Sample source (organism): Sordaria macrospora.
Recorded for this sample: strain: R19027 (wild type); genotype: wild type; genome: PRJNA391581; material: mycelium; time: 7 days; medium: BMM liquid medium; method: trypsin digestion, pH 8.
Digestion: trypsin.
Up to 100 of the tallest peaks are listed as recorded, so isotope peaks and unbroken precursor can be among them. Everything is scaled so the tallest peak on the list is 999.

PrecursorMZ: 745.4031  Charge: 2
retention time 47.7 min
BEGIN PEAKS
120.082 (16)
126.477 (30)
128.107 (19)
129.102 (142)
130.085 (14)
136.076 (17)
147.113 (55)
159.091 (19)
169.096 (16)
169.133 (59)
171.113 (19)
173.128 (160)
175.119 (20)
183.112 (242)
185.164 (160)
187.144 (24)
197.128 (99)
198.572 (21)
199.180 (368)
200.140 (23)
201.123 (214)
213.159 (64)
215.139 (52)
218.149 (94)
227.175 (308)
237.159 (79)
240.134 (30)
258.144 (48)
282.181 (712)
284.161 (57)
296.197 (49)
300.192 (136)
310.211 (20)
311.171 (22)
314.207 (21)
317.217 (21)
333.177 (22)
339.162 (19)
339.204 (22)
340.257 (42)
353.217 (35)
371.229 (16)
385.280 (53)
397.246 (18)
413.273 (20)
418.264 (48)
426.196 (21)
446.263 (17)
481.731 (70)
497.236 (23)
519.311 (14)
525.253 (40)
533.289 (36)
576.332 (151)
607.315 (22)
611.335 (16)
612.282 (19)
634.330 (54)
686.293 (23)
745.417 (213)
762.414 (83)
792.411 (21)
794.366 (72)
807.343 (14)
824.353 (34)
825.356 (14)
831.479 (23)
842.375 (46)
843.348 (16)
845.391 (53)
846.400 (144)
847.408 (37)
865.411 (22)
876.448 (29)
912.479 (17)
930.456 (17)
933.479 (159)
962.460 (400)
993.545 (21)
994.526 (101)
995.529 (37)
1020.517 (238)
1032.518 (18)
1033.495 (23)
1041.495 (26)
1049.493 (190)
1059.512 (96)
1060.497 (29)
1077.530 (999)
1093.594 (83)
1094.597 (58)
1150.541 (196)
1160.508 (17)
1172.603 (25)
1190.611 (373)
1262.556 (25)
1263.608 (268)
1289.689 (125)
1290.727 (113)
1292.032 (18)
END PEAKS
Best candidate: VTVIGSGNWGTTVAK
Conf.: high
Modifications: none
Chemical formula: C66H108N18O21
Monoisotopic mass: 1488.7936 Da
Explained intensity: 54%
Source protein: Glycerol-3-phosphate dehydrogenase [NAD(+)] (SMACR_01427, A0A8S8ZVL7)
Species: Sordaria macrospora
Peak annotations: y(1)-H2O (129.102) | y(1)-NH3 (130.085) | y(1) (147.113) | W immonium (159.091) | int. IG (171.113) | a(2) (173.128) | b(2)-H2O (183.112) | int. VI-CO (185.164) | y(2)-H2O (200.140) | b(2) (201.123) | int. VI (213.159) | y(2) (218.149) | int. IGS-H2O (240.134) | int. IGS (258.144) | b(3)-H2O (282.181) | int. TVI-H2O (296.197) | b(3) (300.192) | int. TVI (314.207) | y(3) (317.217) | int. TVIG (371.229) | a(4) (385.280) | b(4) (413.273) | y(4) (418.264) | y(5) (519.311) | y(6) (576.332) | y(7) (762.414) | y(8) (876.448) | y(9) (933.479) | y(10) (1020.517) | y(11)-H2O (1059.512) | y(11)-NH3 (1060.497) | y(11) (1077.530) | y(12)-H2O (1172.603) | y(12) (1190.611) | y(13) (1289.689)
Probably co-isolated: LILTSPAC(cam)TSIGEK, charge 2, m/z 745.40; its peaks: b(2) (227.175) | y(3) (333.177) | b(3) (340.257) | y(4) (446.263) | y(5) (533.289) | y(7) (794.366) | y(8) (865.411) | y(9) (962.460) | y(10) (1049.493) | y(11) (1150.541)